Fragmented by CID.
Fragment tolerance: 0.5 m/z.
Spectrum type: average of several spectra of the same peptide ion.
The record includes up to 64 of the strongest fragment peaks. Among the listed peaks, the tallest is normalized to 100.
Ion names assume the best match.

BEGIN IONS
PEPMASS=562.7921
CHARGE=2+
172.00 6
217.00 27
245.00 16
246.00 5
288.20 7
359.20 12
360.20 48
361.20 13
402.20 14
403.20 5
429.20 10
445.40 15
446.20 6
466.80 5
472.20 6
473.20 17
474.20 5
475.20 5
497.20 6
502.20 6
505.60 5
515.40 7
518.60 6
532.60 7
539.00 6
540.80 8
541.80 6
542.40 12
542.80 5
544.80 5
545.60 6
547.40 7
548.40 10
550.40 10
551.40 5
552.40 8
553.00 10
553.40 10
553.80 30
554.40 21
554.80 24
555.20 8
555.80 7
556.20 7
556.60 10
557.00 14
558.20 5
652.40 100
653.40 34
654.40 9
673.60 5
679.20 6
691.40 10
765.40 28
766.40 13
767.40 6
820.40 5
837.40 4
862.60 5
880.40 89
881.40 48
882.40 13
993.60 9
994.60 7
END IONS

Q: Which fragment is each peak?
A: 288.20 y(2), 402.20 y(3), 652.40 y(5), 765.40 y(6), 880.40 y(7), 993.60 y(8), 497.20 y(8)^2, 245.00 b(2), 360.20 b(3), 473.20 b(4), 837.40 b(7), 820.40 b(7)-NH3, 217.00 a(2), 553.80 precursor-H2O^2, 361.20 b(3)+i, 403.20 y(3)+i, 474.20 b(4)+i, 653.40 y(5)+i, 766.40 y(6)+i, 881.40 y(7)+i

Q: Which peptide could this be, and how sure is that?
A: MLDLSYNIR
Estimated confidence: 99%

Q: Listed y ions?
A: y2, y3, y5, y6, y7 and y8.

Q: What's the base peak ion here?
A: mz=652.40; ion=y(5); description=the last 5 residues (SYNIR), charge 1+